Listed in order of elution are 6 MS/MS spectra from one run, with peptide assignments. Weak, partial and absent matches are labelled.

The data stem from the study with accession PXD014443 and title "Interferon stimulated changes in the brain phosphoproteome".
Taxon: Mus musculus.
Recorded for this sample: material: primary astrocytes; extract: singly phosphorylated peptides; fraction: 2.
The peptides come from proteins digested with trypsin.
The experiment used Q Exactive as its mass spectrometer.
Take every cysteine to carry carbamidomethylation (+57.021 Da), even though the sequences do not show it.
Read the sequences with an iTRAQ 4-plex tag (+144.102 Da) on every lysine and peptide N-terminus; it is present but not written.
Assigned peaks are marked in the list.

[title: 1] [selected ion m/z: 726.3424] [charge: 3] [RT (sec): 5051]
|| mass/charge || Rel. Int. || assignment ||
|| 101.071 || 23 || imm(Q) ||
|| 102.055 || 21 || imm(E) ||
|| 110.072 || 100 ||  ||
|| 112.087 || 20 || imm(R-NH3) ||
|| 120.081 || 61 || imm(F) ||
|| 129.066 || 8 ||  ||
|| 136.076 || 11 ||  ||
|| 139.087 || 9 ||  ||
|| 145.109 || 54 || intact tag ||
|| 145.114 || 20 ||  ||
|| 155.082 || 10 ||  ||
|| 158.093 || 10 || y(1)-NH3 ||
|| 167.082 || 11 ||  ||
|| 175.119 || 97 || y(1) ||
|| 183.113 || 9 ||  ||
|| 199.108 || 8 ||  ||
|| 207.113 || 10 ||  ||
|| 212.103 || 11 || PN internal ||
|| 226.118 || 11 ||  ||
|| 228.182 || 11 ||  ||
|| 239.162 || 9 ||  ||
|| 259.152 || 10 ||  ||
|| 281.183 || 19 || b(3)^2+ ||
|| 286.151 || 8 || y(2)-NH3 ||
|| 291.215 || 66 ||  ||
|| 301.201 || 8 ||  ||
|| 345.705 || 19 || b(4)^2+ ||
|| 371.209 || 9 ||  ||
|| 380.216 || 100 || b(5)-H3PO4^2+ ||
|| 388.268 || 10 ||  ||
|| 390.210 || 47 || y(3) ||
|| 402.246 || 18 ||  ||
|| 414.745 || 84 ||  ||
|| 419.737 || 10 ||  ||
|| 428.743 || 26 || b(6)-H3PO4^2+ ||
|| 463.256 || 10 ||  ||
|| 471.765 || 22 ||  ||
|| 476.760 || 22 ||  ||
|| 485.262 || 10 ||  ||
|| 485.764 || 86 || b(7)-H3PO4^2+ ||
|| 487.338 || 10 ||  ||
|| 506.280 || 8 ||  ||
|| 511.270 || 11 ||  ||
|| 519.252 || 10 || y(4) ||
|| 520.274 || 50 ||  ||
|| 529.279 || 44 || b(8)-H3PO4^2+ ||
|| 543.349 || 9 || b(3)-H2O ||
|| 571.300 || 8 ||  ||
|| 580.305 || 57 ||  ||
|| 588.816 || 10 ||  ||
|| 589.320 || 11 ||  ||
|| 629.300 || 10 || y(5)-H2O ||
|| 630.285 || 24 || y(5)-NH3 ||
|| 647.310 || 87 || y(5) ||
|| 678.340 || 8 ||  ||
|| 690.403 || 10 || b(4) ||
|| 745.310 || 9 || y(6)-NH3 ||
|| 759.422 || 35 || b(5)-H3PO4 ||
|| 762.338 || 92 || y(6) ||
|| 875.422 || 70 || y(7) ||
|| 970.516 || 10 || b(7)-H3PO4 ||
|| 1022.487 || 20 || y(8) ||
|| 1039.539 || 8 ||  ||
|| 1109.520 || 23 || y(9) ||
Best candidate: KGSES(ph)PNSFLDQESQR
How sure: 99%

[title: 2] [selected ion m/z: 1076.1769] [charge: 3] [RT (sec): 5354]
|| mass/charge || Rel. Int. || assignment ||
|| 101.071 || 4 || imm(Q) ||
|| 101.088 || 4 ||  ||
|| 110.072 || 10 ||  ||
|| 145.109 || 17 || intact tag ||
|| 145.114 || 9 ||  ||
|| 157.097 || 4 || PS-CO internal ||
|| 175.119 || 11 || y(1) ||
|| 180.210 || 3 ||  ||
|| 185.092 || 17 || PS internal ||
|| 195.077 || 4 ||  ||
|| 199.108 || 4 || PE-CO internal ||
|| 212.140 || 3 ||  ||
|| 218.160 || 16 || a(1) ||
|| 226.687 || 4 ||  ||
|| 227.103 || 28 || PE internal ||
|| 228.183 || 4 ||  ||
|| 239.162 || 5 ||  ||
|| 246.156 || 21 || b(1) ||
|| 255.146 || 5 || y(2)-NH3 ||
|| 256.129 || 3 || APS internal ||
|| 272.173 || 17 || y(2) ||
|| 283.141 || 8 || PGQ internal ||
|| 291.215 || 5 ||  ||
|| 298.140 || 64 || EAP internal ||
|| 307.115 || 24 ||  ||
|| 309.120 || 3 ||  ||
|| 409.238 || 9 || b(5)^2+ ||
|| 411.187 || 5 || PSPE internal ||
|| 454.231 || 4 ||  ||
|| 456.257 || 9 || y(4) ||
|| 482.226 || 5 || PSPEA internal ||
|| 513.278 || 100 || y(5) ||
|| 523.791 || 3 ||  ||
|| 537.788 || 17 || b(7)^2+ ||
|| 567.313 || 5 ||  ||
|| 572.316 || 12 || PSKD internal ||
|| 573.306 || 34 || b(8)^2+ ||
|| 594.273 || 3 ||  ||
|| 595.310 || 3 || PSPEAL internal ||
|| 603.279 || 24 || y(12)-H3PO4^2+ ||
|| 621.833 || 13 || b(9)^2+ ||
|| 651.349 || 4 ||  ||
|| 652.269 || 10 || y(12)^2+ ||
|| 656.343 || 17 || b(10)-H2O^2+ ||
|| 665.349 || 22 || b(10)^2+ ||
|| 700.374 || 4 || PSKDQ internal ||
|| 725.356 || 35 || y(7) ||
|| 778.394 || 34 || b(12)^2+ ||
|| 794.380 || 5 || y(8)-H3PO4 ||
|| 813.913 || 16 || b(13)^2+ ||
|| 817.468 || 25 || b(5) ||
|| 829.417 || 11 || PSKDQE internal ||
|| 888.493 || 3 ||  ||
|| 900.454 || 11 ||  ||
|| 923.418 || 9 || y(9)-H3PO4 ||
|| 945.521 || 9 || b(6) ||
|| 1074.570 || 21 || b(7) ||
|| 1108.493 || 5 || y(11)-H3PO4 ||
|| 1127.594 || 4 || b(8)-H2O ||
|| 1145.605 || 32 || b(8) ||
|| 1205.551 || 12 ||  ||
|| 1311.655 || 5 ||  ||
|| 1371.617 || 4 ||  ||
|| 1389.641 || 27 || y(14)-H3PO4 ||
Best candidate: TPSKDQEAPSPEALPSPGQES(ph)PDGPSPR
How sure: 99%

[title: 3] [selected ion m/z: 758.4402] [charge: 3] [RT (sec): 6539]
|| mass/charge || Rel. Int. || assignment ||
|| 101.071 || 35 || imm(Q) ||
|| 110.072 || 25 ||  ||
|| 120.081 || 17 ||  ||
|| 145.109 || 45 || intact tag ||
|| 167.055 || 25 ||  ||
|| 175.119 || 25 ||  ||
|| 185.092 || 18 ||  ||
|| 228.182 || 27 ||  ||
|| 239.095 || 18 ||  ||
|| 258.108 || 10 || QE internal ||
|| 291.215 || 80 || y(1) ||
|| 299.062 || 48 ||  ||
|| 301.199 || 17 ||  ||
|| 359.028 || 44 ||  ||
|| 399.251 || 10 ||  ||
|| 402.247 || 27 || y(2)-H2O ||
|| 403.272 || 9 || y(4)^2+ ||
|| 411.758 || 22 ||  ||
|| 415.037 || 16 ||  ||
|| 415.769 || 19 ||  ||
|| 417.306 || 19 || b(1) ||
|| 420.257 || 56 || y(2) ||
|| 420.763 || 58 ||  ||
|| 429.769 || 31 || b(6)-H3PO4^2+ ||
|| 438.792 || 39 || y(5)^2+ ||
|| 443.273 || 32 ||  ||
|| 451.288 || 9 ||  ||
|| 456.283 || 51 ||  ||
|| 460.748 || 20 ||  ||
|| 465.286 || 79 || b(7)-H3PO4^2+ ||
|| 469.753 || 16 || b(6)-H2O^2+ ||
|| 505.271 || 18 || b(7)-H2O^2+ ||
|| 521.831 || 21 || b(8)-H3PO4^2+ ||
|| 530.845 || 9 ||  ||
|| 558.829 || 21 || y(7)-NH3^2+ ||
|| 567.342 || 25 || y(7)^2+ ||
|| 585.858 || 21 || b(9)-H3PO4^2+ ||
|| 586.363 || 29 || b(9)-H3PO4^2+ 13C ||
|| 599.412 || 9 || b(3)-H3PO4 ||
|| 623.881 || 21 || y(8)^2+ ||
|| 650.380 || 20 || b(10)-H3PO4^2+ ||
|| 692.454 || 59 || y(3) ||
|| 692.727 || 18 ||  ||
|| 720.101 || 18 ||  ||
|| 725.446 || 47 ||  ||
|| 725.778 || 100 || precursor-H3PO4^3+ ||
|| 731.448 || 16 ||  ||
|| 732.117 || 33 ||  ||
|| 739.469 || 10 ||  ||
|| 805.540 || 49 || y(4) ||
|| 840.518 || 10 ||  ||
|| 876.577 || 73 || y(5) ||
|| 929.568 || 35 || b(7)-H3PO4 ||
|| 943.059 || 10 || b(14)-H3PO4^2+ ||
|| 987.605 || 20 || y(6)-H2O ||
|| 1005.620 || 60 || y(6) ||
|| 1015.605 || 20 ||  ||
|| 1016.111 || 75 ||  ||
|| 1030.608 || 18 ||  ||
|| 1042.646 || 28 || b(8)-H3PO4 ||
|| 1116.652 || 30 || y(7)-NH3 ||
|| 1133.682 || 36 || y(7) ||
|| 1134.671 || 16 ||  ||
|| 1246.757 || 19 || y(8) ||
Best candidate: KIS(ph)GTTALQEALKEK
How sure: 75%
Next best: KISGTT(ph)ALQEALKEK [15%]; KISGT(ph)TALQEALKEK [10%]
The site of the modification is ambiguous.

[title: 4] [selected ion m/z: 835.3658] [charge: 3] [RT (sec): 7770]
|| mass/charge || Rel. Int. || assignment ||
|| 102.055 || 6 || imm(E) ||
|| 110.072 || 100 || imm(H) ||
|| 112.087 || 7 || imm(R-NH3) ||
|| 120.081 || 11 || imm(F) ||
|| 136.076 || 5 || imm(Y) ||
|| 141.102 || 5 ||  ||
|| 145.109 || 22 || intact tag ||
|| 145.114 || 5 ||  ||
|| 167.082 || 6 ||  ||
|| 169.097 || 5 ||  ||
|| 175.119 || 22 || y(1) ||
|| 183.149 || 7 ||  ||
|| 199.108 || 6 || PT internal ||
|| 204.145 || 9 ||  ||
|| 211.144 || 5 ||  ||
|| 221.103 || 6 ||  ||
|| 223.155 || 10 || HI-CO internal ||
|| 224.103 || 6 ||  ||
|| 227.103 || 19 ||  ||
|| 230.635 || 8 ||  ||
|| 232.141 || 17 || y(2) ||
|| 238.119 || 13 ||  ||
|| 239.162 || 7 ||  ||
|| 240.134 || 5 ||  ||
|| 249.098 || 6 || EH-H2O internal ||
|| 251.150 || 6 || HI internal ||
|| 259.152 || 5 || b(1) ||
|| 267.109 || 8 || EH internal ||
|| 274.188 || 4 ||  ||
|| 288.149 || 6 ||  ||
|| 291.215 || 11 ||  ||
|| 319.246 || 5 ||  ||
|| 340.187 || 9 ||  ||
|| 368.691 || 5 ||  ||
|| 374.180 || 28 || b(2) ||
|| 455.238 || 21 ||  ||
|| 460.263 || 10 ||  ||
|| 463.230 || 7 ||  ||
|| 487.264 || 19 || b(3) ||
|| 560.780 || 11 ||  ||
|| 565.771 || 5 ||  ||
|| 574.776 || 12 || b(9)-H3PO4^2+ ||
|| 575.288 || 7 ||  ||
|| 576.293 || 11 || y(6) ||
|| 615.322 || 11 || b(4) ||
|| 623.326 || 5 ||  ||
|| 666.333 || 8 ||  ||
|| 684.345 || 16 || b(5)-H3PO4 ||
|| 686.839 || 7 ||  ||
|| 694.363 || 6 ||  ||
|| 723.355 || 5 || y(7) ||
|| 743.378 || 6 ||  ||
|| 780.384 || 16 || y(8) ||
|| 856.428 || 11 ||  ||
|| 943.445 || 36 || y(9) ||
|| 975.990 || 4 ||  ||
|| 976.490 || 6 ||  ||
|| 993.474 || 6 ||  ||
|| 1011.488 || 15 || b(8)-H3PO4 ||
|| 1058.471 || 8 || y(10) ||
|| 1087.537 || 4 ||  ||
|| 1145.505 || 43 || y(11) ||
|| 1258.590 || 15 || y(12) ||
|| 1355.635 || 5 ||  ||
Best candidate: NDLQS(ph)PTEHISDYGFGGVMGR
How sure: 85%

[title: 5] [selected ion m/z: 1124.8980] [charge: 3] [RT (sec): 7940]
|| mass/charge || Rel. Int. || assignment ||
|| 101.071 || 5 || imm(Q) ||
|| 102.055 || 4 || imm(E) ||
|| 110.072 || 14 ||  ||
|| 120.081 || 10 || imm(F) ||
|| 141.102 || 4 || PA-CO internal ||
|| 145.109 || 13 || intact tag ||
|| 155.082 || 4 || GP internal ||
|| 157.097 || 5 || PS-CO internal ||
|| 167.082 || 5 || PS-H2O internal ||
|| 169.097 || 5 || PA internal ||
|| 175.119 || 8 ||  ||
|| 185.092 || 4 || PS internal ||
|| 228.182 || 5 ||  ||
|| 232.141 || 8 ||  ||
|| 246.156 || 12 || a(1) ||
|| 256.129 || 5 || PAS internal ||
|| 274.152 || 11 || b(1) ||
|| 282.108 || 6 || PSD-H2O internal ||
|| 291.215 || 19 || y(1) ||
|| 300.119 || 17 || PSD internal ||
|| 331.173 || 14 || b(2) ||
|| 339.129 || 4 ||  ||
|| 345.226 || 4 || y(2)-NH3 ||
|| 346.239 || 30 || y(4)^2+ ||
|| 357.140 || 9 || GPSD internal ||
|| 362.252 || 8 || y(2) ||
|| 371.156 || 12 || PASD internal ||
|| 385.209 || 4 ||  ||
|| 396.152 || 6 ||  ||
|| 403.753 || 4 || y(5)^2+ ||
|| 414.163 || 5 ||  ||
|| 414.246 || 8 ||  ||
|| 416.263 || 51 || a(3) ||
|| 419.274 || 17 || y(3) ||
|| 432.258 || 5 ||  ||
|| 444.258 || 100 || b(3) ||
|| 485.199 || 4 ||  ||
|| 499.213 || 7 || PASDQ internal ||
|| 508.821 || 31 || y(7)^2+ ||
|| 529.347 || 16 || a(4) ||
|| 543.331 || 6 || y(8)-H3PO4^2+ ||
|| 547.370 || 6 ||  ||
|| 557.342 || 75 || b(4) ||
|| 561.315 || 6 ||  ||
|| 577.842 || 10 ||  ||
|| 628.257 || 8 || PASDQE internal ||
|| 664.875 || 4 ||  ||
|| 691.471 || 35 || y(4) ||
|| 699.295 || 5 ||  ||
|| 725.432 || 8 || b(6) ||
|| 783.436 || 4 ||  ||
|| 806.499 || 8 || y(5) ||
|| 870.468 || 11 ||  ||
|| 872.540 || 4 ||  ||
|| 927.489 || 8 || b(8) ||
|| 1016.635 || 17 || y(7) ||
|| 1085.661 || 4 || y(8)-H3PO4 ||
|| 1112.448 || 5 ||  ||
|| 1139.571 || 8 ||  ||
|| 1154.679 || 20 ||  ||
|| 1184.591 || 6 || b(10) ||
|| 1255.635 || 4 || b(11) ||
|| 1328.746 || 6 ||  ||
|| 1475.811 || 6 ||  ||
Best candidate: EGLLPASDQEAGGPSDIFSSSS(ph)PLDKGAK
How sure: 85%

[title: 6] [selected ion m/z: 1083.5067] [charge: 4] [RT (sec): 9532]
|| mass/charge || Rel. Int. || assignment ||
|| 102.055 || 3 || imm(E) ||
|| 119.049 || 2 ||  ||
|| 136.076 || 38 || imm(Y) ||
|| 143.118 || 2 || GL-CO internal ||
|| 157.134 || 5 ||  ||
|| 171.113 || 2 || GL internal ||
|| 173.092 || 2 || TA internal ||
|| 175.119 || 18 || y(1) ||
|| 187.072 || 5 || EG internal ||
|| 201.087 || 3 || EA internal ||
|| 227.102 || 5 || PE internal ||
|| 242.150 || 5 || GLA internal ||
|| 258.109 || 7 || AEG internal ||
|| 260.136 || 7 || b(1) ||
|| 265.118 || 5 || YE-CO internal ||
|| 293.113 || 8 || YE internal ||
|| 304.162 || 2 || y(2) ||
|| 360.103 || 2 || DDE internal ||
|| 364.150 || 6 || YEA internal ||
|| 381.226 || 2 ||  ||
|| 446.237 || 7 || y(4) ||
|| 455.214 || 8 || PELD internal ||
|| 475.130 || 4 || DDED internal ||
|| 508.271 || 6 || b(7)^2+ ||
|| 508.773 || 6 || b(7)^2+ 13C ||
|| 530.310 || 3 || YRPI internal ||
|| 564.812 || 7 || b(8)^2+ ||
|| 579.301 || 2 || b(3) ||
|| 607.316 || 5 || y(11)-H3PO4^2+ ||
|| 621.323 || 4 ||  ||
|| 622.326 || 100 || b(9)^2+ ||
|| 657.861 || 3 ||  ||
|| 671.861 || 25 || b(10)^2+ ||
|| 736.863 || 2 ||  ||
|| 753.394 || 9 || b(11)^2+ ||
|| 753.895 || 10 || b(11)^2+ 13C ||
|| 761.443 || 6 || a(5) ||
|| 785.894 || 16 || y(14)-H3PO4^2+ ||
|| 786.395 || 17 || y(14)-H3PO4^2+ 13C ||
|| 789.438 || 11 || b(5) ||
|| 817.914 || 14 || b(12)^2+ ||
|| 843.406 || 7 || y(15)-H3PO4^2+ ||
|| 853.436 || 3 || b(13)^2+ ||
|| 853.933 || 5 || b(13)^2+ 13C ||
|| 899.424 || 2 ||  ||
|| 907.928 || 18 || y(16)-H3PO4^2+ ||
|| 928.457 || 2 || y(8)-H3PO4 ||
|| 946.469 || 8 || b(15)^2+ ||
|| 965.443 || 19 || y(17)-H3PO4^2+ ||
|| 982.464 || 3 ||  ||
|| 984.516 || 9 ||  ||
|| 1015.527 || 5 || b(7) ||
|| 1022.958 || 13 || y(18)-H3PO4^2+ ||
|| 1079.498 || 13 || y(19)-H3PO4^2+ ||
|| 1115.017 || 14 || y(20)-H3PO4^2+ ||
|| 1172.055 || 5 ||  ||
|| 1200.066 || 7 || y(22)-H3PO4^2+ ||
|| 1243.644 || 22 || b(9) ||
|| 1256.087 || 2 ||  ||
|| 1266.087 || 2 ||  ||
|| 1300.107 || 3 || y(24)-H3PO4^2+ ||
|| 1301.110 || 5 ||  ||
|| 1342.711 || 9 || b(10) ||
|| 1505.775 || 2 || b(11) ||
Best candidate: DYRPIPELDVYEAEGLALDDEDVEELTAS(ph)QREAAER
How sure: 75%
Next best: DYRPIPELDVYEAEGLALDDEDVEELT(ph)ASQREAAER [20%]
The site of the modification is ambiguous.